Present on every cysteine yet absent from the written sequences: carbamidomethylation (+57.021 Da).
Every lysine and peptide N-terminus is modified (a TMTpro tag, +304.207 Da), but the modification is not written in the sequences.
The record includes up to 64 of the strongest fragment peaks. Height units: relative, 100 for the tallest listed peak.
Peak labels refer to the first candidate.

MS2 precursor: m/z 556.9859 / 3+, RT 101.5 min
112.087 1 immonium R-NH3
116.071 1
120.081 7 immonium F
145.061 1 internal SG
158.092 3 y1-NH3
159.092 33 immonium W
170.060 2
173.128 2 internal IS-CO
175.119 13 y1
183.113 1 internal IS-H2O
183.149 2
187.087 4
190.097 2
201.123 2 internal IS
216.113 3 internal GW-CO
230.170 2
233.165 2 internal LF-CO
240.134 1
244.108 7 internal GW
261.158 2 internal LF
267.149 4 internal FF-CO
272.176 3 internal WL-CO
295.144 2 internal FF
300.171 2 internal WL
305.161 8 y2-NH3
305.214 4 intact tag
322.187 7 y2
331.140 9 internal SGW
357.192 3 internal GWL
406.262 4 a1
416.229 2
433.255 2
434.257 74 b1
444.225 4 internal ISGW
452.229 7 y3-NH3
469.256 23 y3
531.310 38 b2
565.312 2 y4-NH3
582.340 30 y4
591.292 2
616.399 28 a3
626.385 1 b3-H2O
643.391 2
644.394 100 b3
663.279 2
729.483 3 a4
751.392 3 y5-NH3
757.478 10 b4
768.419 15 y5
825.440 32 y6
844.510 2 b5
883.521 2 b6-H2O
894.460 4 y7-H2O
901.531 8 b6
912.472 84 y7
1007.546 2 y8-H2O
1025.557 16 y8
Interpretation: EPLISGWLFFR
Est. probability: 0.99
Alternative assignments: none found
Modified residues: only the fixed ones | Molecular formula: C76[13C]7H122N16[15N]2O18 | Mass error: -0.1 ppm | Explained intensity: 96% | Backbone bonds with an ion: 10 of 10 | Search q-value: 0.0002 | Precursor neutral mass: 1667.936 Da

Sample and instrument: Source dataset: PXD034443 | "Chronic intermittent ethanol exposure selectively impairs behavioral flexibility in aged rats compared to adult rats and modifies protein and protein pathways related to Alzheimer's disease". Sample source (organism): Rattus norvegicus. Conditions of this sample: material: hippocampus; time: young adult (8 weeks old at start); tmt mix: ethanol gavage and water gavage rats; fraction: 24. Digestion enzyme: trypsin. MS/MS acquired on Q Exactive HF.